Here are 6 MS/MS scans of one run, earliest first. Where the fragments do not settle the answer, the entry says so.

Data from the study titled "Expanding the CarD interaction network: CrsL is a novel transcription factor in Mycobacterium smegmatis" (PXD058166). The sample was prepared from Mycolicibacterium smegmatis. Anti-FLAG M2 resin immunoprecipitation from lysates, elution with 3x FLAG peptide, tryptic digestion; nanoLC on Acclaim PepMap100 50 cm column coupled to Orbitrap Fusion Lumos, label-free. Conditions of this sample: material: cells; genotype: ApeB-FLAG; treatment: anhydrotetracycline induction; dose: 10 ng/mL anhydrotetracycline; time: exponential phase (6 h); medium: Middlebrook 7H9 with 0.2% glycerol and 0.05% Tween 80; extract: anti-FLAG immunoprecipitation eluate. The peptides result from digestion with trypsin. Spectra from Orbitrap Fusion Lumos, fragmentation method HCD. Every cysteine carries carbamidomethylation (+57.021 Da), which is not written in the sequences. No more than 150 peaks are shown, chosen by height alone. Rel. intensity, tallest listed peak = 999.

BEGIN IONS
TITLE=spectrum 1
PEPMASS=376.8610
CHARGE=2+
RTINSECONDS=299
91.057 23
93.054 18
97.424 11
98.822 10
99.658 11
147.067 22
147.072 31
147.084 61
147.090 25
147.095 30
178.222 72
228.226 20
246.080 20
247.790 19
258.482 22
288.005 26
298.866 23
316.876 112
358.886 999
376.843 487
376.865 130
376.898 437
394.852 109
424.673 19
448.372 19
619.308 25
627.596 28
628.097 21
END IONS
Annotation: none made
Proposed sequence: unidentified

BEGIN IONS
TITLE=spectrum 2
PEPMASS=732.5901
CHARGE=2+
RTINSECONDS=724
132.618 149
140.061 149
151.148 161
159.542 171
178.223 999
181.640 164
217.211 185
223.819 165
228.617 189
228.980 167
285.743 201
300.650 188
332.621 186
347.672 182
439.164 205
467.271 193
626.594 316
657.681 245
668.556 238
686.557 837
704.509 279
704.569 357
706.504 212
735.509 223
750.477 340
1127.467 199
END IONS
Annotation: none made
Proposed sequence: none found

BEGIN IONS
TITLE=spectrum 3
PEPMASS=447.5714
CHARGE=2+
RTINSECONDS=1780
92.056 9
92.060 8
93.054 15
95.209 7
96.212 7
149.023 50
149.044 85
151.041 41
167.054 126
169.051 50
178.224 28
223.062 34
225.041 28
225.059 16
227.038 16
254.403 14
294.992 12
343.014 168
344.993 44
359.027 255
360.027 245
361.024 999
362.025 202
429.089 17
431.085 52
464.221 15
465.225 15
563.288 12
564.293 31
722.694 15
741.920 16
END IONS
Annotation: none made
Proposed sequence: unassigned

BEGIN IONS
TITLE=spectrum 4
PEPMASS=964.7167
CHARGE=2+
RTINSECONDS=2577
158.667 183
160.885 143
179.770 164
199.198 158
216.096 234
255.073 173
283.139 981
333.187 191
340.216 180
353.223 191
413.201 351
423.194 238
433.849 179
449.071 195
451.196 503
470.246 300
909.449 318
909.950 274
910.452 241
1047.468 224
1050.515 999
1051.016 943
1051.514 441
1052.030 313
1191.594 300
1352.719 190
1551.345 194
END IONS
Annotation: none made
Proposed sequence: no reliable match

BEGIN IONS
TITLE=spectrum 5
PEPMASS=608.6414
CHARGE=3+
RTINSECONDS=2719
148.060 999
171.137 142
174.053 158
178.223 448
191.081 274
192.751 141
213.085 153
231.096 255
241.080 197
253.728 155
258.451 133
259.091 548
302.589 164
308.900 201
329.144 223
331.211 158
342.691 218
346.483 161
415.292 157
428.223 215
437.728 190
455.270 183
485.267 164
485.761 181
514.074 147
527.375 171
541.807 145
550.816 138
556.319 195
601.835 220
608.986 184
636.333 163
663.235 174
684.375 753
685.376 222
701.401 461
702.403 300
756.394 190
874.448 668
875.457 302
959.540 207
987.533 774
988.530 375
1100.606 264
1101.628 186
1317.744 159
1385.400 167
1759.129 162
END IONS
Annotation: none made
Proposed sequence: none found

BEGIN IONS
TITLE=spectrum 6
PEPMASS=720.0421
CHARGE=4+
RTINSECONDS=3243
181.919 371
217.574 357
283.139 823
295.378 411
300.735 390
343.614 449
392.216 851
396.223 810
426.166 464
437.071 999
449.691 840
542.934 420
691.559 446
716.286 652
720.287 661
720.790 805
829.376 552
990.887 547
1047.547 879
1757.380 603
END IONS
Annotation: none made
Proposed sequence: unknown